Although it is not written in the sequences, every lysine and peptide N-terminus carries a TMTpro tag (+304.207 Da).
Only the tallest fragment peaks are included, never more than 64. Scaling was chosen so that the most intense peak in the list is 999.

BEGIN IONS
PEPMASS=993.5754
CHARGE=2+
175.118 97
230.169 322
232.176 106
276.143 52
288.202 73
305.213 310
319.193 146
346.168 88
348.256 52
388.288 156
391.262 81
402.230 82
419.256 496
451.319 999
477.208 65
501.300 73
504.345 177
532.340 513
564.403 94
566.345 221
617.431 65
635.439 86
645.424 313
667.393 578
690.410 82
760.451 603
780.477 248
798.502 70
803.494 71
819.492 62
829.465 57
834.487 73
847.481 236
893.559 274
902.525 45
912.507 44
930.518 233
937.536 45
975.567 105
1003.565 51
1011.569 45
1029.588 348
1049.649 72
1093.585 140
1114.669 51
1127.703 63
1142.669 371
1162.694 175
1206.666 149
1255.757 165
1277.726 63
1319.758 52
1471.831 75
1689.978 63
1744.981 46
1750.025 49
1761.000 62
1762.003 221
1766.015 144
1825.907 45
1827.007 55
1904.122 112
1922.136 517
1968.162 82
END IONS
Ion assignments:
451.319 y1
566.345 y2
667.393 y3
780.477 y4
893.559 y5
419.256 b1
532.340 b2
645.424 b3
760.451 b4
847.481 b5
1093.585 b7
1206.666 b8
1319.758 b9
1162.694 y8-CH4SO
1277.726 y9-CH4SO
829.465 b5-H2O
930.518 b6-CH4SO
1029.588 b7-CH4SO
1142.669 b8-CH4SO
1255.757 b9-CH4SO
1471.831 b11-CH4SO
391.262 a1
504.345 a2
617.431 a3
819.492 a5
305.213 intact tag
ID: NLLDSM(ox)VLITDK [0.99]
Mass error: -0.1 ppm | Explained intensity: 65% | Bonds covered: 10 of 11 | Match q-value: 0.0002 | Protein: Glypican-1 (Gpc1, Q9QZF2) | Location: 291-302 | Protein's organism: Mus musculus | Measured neutral mass: 1985.136 Da

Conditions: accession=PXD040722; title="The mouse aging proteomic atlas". Species of origin: Mus musculus. Experimental condition: strain: C57BL/6J; genotype: wild type; mixed in run: ages 6, 15, 24 and 30 months. Peptides were generated by digestion with trypsin. Spectrometer: Orbitrap Fusion Lumos.